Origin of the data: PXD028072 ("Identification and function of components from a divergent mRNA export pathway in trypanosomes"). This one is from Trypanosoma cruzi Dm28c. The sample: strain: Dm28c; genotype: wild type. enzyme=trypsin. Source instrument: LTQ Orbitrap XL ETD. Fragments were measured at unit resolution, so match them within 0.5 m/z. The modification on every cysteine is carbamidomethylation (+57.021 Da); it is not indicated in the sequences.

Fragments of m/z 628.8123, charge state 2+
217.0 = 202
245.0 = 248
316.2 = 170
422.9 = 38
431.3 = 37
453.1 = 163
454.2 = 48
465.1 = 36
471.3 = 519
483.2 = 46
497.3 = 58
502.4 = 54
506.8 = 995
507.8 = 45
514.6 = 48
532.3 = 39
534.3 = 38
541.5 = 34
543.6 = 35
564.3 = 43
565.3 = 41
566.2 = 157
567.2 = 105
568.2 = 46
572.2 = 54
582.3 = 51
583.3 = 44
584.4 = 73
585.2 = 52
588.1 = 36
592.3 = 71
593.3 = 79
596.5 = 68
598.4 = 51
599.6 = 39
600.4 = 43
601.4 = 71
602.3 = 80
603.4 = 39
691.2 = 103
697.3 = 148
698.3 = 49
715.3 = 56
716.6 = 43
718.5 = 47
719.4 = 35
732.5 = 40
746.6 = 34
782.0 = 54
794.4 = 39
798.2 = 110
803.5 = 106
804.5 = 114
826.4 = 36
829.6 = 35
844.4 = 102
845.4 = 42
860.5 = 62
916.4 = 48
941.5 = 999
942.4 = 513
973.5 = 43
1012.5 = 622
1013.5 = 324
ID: LMAPFMLYDR (confident)
Modifications: none; Formula: C58H89N13O14S2; Precursor mass error: +0.6 ppm; Intensity explained: 71%; Backbone bonds with an ion: 6 of 9; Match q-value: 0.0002; Source protein: Uncharacterized protein (TCDM_02519, V5BLG8); Position in protein: 50-59; Measured neutral mass: 1255.610 Da
Peak assignments:
453.1	y(3)+ +YDR
566.2	y(4)+ +L
697.3	y(5)+ +M
844.4	y(6)+ +F
941.5	y(7)+ +P
471.3	y(7)++
1012.5	y(8)+ +A
506.8	y(8)++
245.0	b(2)+ +LM
316.2	b(3)+ +A
691.2	b(6)+ +PFM
804.5	b(7)+ +L
826.4	y(6)-H2O+
217.0	a(2)+
532.3	a(5)+
454.2	y(3)+ M+1
698.3	y(5)+ M+1
845.4	y(6)+ M+1
942.4	y(7)+ M+1
1013.5	y(8)+ M+1